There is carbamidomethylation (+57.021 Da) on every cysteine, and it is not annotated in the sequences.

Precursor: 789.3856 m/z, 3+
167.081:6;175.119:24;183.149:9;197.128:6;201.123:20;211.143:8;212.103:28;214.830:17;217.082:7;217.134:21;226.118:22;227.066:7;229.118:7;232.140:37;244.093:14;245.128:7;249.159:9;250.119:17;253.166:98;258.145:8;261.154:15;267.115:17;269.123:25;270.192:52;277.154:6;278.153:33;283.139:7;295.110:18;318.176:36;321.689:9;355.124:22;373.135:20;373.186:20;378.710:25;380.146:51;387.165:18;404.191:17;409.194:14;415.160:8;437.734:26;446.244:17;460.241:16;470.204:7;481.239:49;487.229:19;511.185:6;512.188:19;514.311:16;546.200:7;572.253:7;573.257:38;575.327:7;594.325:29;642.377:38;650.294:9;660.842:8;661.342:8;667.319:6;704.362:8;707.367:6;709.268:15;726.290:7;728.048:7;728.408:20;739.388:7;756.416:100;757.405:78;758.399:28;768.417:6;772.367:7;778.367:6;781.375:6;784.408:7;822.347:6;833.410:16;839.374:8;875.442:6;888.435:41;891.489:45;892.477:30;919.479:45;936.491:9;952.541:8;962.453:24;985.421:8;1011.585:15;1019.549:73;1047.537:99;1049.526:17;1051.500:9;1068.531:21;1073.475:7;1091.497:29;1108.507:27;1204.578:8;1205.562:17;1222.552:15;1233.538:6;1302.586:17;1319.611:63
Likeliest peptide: LRPFQNYQPNGYMYLYGNK
ID confidence: 99%
Also possible: none
Mods: none
Molecular formula: C110H156N28O29S
Monoisotopic mass: 2365.1314 Da
Precursor mass error: +1.5 ppm
Bond coverage: 14 of 18
Protein's organism: Dreissena polymorpha
Stretches of unproven order: L1-R2, P3-F4, M13-Y14, N18-K19
Fragment assignments:
b3-H2O^2+: 175.119
int PN: 212.103
int PF-CO: 217.134
int QP: 226.118
int PF: 245.128
int YL-CO: 249.159
b2-NH3: 253.166
y2: 261.154
int YM-CO: 267.115
int PNG: 269.123
b2: 270.192
int YL: 277.154
int YM: 295.110
y3: 318.176
b5^2+: 321.689
int PFQ: 373.186
b6^2+: 378.710
b7^2+: 460.241
y4: 481.239
int PFQN: 487.229
b4: 514.311
y5: 594.325
b5: 642.377
int PFQNY: 650.294
int PNGYMY: 726.290
b6-NH3: 739.388
b6: 756.416
y7: 888.435
a7: 891.489
b7: 919.479
b8: 1047.537
y8: 1051.500
y9-NH3: 1091.497
y9: 1108.507
y10: 1222.552
y11-NH3: 1302.586
y11: 1319.611

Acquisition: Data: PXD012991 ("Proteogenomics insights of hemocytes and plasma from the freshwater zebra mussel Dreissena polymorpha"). Origin (species): Dreissena polymorpha. Proteins were cut into peptides with trypsin. The data come from Q Exactive.